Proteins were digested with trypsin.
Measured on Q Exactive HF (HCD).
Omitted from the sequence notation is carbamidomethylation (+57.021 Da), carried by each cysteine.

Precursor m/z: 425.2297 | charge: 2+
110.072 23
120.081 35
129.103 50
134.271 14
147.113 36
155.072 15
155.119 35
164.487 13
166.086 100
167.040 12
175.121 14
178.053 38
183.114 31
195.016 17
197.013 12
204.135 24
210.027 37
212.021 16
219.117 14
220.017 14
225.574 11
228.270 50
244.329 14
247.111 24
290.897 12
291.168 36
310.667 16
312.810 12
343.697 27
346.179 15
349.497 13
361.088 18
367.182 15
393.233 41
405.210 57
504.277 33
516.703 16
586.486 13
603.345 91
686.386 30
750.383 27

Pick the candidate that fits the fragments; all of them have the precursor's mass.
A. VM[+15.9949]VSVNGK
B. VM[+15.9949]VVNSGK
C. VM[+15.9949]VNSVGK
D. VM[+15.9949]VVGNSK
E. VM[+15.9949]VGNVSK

Which one? B, VM[+15.9949]VVNSGK.

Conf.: very high
Fragment assignments: 129.103 is y1-H2O, 147.113 is y1, 183.114 is b2-CH4SO, 204.135 is y2, 219.117 is a2, 247.111 is b2, 291.168 is y3, 346.179 is b3, 367.182 is y7-NH3++, 393.233 is p-CH4SO++, 405.210 is y4, 504.277 is y5, 603.345 is y6, 686.386 is y7-CH4SO, 750.383 is y7